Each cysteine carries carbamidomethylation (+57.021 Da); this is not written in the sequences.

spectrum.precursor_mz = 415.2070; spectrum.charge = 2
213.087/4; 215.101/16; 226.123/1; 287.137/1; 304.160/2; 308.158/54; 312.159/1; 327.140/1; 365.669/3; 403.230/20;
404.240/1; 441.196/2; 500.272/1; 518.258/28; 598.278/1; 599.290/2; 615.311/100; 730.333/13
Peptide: VDPDVER
Match confidence: very high, 99%
Elemental formula: C34H56N10O14
Calculated monoisotopic mass: 828.3977 Da
Intensity explained: 97%
Observed mass: 828.399 Da
Fragment ions:
y5: 615.311
y5++: 308.158
y4: 518.258
y3: 403.230
b2: 215.101
y6: 730.333
int DP: 213.087
y6++: 365.669
y2: 304.160
int PDVE: 441.196
y5-NH3: 598.278
y2-NH3: 287.137
b3: 312.159

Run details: Organism of origin: Oncorhynchus mykiss. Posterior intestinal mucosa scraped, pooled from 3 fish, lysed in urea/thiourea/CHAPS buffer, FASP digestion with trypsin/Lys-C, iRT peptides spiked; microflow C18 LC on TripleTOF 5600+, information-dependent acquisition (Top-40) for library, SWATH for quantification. Sample details: material: posterior intestinal mucosa; treatment: Yersinia ruckeri biotype 1 (CSF007-82) bath exposure; time: 3 days post exposure; extract: FASP tryptic digest. The protein sample was treated with trypsin for digestion. Tandem mass spectra were obtained on TripleTOF 5600.